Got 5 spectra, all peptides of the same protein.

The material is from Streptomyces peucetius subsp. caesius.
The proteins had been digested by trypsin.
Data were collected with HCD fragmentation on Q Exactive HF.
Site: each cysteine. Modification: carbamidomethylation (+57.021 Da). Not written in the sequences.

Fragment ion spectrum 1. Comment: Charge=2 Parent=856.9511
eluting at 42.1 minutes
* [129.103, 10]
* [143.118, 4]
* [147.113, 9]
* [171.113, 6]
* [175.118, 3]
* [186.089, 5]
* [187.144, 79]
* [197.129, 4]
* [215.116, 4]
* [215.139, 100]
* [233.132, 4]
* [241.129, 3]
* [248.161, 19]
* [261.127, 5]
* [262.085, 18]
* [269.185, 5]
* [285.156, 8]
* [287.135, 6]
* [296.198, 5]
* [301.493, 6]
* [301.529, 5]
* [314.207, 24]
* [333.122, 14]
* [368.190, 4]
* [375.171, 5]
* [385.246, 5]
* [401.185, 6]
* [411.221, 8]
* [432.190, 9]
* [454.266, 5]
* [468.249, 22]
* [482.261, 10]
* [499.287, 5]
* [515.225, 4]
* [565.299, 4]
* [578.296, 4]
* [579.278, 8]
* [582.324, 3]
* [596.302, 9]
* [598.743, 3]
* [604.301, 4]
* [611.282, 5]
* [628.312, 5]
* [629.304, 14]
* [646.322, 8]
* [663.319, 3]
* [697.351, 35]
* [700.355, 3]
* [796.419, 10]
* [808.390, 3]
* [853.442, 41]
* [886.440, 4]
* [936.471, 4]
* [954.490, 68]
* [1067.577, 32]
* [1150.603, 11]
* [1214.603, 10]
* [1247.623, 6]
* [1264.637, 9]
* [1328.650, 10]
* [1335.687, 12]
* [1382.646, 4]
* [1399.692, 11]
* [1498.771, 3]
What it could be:
1) TLVANM[Oxidation]ITGVTQGYTK | 0.99
Ion assignments:
215.14	b2+
187.14	a2+
954.49	y9+
853.44	y8+
697.35	y6+
1067.58	y10+
314.21	b3+
468.25	y4+
248.16	y2+
262.09	NM[Oxidation] internal
333.12	ANM[Oxidation] internal
629.30	b6-NH3+
1335.69	y13-CH4SO+
1150.60	y11-CH4SO+
1399.69	y13+
1328.65	y12+
482.26	b5-NH3+
1214.60	y11+
129.10	y1-H2O+
796.42	y7+
596.30	y5+
432.19	VANM[Oxidation] internal
147.11	y1+
579.28	y5-NH3+
646.32	b6+
411.22	y3+
285.16	VAN internal
171.11	VA internal
287.14	TQG internal
628.31	b6-H2O+
375.17	NM[Oxidation]I internal
296.20	b3-H2O+
186.09	AN internal
261.13	M[Oxidation]I internal
385.25	b4+
499.29	b5+
936.47	y9-H2O+
143.12	VA-CO internal
197.13	b2-H2O+
578.30	y5-H2O+
233.13	M[Oxidation]I-CO internal
1498.77	y14+
700.36	y13++
582.32	b6-CH4SO+

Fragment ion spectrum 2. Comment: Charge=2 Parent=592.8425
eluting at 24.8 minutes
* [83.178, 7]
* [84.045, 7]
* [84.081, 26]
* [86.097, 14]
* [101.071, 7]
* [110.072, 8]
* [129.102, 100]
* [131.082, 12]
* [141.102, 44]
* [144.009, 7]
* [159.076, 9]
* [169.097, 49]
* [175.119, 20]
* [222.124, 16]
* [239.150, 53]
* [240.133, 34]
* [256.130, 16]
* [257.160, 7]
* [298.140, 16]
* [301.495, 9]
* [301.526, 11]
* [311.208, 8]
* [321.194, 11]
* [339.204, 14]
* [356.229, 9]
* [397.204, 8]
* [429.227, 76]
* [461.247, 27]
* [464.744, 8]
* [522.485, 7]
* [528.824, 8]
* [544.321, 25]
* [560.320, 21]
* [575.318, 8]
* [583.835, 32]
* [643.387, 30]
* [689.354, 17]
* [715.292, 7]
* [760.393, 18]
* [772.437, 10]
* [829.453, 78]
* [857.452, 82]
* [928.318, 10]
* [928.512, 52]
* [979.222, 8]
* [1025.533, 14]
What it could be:
1) QKVGEVAANIR | 0.99
Ion assignments:
829.45	y8+
239.15	b2-H2O+
928.51	y9+
240.13	b2-NH3+
583.84	p-H2O++
643.39	y6+
84.08	imm. K-NH3
544.32	y5+
175.12	y1+
339.20	b3-NH3+
86.10	imm. L/I
772.44	y7+
356.23	b3+
101.07	a1+
257.16	b2+
84.05	imm. E-H2O
Likely interfering peptide: SAPAPAEVASAGR, charge 2, m/z 592.31; its peaks: b2+ 159.08, b3+ 256.13, y5+ 461.25, y7+ 689.35, y8+ 760.39, y9+ 857.45, y11+ 1025.53

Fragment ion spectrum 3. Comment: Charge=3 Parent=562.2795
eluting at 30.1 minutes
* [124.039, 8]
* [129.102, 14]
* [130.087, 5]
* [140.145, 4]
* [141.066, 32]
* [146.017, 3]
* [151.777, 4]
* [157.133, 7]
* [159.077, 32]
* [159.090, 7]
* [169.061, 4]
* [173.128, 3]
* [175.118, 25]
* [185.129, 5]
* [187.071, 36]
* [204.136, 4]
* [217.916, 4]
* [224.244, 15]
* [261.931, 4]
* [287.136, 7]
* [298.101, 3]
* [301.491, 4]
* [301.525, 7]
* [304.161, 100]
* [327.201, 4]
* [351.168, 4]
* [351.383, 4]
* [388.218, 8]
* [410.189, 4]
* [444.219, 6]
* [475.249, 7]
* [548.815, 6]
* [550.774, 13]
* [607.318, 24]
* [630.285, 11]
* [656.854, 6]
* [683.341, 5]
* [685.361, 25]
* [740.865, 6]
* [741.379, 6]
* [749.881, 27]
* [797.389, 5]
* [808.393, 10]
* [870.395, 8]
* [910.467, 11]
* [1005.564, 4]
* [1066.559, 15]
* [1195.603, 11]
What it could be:
1) GEEGVLNVTRPNDER | 0.99
Ion assignments:
304.16	y2+
187.07	b2+
159.08	a2+
749.88	y13++
175.12	y1+
685.36	y12++
607.32	y10++
550.77	y9++
630.29	y5+
287.14	y2-NH3+
656.85	y11++
444.22	y7++
169.06	b2-H2O+
327.20	VLN internal
298.10	b3-H2O+

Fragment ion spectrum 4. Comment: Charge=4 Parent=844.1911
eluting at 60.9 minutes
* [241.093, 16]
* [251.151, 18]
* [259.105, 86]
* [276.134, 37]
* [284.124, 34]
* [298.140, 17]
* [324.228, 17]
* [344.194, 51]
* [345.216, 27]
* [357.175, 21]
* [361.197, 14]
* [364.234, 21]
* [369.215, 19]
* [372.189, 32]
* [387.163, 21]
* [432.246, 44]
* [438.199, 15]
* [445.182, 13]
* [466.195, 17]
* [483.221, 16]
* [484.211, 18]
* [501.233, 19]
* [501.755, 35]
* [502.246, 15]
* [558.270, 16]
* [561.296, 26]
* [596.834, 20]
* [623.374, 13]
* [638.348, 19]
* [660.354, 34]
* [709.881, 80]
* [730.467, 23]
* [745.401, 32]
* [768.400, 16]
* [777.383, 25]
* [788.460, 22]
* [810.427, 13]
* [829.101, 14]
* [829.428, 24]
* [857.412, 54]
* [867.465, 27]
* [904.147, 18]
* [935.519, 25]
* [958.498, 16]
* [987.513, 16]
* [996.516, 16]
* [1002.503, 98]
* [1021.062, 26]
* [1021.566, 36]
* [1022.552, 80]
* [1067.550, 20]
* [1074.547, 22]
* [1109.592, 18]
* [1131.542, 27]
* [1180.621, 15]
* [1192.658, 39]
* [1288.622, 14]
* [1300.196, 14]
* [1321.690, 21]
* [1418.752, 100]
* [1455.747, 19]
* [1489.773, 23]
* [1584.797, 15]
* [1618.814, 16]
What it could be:
1) GSNLEFQLGYSHPILVEAPEGISFKVESPTK | 0.99
Ion assignments:
1418.75	y13+
259.11	b3+
1022.55	y9+
709.88	y13++
344.19	a4+
432.25	y4+
1192.66	y11+
276.13	FQ internal
1021.57	y19++ M+1
284.12	PEG internal
660.35	y6+
372.19	b4+
745.40	y14++
345.22	y3+
561.30	y5+
1021.06	y19++
935.52	y8+
829.43	y23+++ M+1
1489.77	y14+
788.46	y7+
1321.69	y12+
357.18	NLE internal
596.83	y11++
501.23	b5+
484.21	b5-NH3+
324.23	PIL internal
298.14	EAP internal
958.50	y26+++
241.09	b3-H2O+
1618.81	y15+
483.22	b5-H2O+
829.10	y23+++
445.18	GYSH internal
623.37	PILVEA internal

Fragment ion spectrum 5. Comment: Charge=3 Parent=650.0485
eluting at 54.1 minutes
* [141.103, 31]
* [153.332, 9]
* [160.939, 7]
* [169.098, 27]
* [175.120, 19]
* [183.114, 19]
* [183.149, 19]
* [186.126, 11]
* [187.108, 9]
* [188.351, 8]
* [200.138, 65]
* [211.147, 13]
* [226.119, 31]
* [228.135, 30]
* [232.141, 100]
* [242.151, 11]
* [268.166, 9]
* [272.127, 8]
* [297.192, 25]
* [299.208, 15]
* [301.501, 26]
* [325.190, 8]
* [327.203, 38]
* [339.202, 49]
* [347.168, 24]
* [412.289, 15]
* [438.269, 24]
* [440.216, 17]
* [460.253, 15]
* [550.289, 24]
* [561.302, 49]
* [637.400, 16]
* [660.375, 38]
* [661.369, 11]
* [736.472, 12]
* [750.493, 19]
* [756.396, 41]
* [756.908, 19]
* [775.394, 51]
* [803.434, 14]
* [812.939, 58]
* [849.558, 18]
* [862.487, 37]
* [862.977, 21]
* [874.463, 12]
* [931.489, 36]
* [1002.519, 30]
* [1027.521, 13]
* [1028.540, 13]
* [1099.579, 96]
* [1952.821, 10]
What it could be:
1) IGKLPIQVPAGVDVTIDGR | 0.99
Ion assignments:
232.14	y2+
1099.58	y11+
200.14	QV-CO internal
775.39	y7+
339.20	PIQ internal
561.30	y5+
660.38	y6+
931.49	y9+
226.12	PAG internal
141.10	b3-H2O++
228.14	QV internal
1002.52	y10+
169.10	PA internal
550.29	y11++
438.27	PIQV internal
347.17	y3+
175.12	y1+
750.49	b7+
183.15	LP-CO internal
849.56	b8+
440.22	PAGVD internal
460.25	y4+
299.21	b3+
412.29	b4+
211.15	LP internal
874.46	y8+
242.15	IQ internal
186.13	GK internal
268.17	VPA internal
272.13	GVD internal
325.19	QVP internal

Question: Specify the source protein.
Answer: Large ribosomal subunit protein uL6 (rplF, A0ABY6IA43).

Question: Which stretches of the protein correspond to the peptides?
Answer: IGKLPIQVPAGVDVTIDGR (4-22), GEEGVLNVTRPNDER (46-60), TLVANMITGVTQGYTK (71-86), GSNLEFQLGYSHPILVEAPEGISFKVESPTK (101-131), QKVGEVAANIR (140-150).

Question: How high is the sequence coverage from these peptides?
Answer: Together they cover 92 out of 179 residues (51%).